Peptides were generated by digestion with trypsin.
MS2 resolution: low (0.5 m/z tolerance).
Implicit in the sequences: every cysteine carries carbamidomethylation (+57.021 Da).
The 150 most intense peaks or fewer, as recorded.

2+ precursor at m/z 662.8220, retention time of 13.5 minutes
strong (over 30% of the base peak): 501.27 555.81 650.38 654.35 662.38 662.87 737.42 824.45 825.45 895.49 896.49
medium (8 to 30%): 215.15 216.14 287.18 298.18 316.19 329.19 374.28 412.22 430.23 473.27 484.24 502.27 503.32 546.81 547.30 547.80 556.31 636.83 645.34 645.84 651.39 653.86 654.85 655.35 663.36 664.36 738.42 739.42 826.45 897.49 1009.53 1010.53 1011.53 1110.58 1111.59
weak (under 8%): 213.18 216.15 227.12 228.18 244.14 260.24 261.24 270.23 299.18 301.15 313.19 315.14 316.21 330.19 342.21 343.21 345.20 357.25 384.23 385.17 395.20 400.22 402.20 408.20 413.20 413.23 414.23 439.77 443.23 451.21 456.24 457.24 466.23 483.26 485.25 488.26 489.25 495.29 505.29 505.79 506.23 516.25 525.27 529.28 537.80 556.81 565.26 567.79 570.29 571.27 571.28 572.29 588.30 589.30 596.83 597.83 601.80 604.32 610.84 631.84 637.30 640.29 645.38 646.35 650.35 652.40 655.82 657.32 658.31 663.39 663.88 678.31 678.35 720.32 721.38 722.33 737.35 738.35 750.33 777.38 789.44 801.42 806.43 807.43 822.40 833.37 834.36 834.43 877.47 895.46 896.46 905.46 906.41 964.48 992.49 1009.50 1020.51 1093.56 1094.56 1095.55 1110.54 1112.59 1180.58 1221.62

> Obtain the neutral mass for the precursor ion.
First m/z − 1.00728, then × 2: 1323.629 Da.

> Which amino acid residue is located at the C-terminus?
K, that is, lysine.

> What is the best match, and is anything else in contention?
  DVTNASSFENIK, 99%

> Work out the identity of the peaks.
824.45 y7, 737.42 y6, 895.49 y8, 825.45 y7 13C, 555.81 y10^2+, 501.27 b5, 650.38 y5, 1009.53 y9, 1110.58 y10, 316.19 b3, 430.23 b4, 653.86 p-18^2+, 503.32 y4, 374.28 y3, 298.18 b3-18, 546.81 y10-18^2+, 484.24 b5-17, 215.15 b2, 412.22 b4-18, 473.27 a5, 651.39 y5 13C, 1111.59 y10 13C, 588.30 b6, 357.25 y3-17, 483.26 b5-18, 657.32 b7-18, 822.40 b8, 571.28 b6-17, 992.49 y9-17, 738.35 y6 13C, 877.47 y8-18, 260.24 y2, 896.46 y8 13C, 570.29 b6-18, 1093.56 y10-17, 402.20 a4, 807.43 y7-17, 806.43 y7-18

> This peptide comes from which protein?
Ypt/Rab-type GTPase YPT7 (YPT7, P32939), residues 90 to 101.

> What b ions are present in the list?
b2, b3, b4, b5, b6 and b8.

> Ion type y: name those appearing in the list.
y2, y3, y4, y5, y6, y7, y8, y9 and y10.